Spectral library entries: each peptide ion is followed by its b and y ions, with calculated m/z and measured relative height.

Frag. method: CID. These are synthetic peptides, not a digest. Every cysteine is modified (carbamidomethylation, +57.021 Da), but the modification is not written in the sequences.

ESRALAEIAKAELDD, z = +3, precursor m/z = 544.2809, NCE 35
187.10	20	b(3)++
249.07	70	y(2)
362.16	50	y(3)
373.18	10	b(3)
379.20	30	b(7)++
381.19	20	y(7)++
435.74	150	b(8)++
437.73	80	y(8)++
444.22	20	b(4)
471.26	100	b(9)++
491.20	50	y(4)
502.25	150	y(9)++
535.30	240	b(10)++
537.77	30	y(10)++
557.30	30	b(5)
562.24	50	y(5)
570.82	50	b(11)++
594.31	60	y(11)++
628.34	60	b(6)
629.83	300	y(12)++
635.34	160	b(12)++
690.33	90	y(6)
691.89	340	b(13)++
707.88	60	y(13)++
749.40	999	b(14)++
751.40	80	y(14)++
757.38	90	b(7)
761.37	150	y(7)
870.47	20	b(8)
874.45	30	y(8)
941.51	20	b(9)

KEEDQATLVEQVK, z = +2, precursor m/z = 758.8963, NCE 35
374.24	200	y(3)
502.21	599	b(4)
503.28	500	y(4)
602.35	500	y(5)
630.27	100	b(5)
701.31	400	b(6)
715.43	500	y(6)
802.36	100	b(7)
816.48	500	y(7)
887.52	500	y(8)
915.44	300	b(8)
1014.51	400	b(9)
1015.58	999	y(9)
1130.61	300	y(10)
1143.55	300	b(10)
1259.65	400	y(11)
1271.61	300	b(11)
1370.68	300	b(12)
1388.69	400	y(12)

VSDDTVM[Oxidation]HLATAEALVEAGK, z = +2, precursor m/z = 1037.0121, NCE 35
404.21	260	y(4)
417.16	30	b(4)
494.77	30	y(10)++
503.28	250	y(5)
518.21	60	b(5)
530.29	20	y(11)++
543.25	40	b(10)++
586.83	30	y(12)++
593.77	20	b(11)++
616.37	160	y(6)
617.28	130	b(6)
629.29	80	b(12)++
655.36	40	y(13)++
687.40	250	y(7)
693.81	40	b(13)++
728.88	130	y(14)++
729.33	160	b(14)++
764.31	90	b(7)
778.41	100	y(15)++
785.87	100	b(15)++
816.45	260	y(8)
828.93	260	y(16)++
835.41	80	b(16)++
886.45	490	y(17)++
887.48	360	y(9)
899.93	140	b(17)++
901.37	270	b(8)
935.45	110	b(18)++
943.96	340	y(18)++
963.96	170	b(19)++
987.48	200	y(19)++
988.53	669	y(10)
1014.46	959	b(9)
1059.57	999	y(11)
1085.49	420	b(10)
1172.65	410	y(12)
1186.54	130	b(11)
1257.58	160	b(12)
1309.71	589	y(13)
1386.62	230	b(13)
1456.75	370	y(14)
1457.66	340	b(14)
1555.81	50	y(15)
1570.74	250	b(15)
1669.81	230	b(16)
1798.85	230	b(17)
1869.89	70	b(18)
1926.91	50	b(19)